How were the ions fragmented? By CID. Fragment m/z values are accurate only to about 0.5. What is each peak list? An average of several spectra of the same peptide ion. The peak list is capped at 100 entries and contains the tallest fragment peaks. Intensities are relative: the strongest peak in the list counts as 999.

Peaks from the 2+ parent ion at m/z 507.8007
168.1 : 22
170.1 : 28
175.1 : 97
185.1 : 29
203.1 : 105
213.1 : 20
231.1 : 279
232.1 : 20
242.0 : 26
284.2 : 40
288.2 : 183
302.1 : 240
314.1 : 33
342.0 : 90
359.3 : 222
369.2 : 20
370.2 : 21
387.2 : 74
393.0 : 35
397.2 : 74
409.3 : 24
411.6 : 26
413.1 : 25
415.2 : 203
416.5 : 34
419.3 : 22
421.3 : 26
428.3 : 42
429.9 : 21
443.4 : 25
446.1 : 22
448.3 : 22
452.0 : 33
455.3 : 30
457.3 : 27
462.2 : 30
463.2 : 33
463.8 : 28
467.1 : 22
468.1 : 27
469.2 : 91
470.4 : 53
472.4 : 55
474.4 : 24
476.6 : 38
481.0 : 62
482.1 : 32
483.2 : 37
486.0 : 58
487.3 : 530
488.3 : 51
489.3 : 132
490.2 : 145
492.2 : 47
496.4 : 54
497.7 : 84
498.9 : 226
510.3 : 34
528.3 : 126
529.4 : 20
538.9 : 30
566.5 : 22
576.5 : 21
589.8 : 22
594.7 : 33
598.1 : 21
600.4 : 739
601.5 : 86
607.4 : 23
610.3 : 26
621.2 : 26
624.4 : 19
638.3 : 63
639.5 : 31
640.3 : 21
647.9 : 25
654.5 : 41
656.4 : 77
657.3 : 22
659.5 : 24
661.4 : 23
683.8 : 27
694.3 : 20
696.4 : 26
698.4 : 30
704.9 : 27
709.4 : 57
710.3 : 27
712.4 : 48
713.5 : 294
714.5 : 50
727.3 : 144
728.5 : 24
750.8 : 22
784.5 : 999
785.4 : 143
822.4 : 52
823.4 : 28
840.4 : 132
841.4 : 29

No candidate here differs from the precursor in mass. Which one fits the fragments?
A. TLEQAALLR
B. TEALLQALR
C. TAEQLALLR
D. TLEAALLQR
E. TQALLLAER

Option B. Matched ions (b and y): 6 for A, 16 for B, 10 for C, 9 for D and 9 for E.

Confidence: confident
Assignments: [(784.5, "y7"), (600.4, "y5"), (487.3, "y4"), (713.5, "y6"), (231.1, "b2"), (302.1, "b3"), (498.9, "precursor-H2O++"), (359.3, "y3"), (415.2, "b4"), (288.2, "y2"), (727.3, "b7"), (785.4, "y7 13C"), (840.4, "b8"), (528.3, "b5"), (203.1, "a2"), (175.1, "y1"), (601.5, "y5 13C"), (656.4, "b6"), (397.2, "b4-H2O"), (638.3, "b6-H2O"), (709.4, "b7-H2O"), (488.3, "y4 13C"), (714.5, "y6 13C"), (284.2, "b3-H2O"), (510.3, "b5-H2O"), (841.4, "b8 13C"), (696.4, "y6-NH3"), (657.3, "b6 13C"), (213.1, "b2-H2O"), (529.4, "b5 13C")]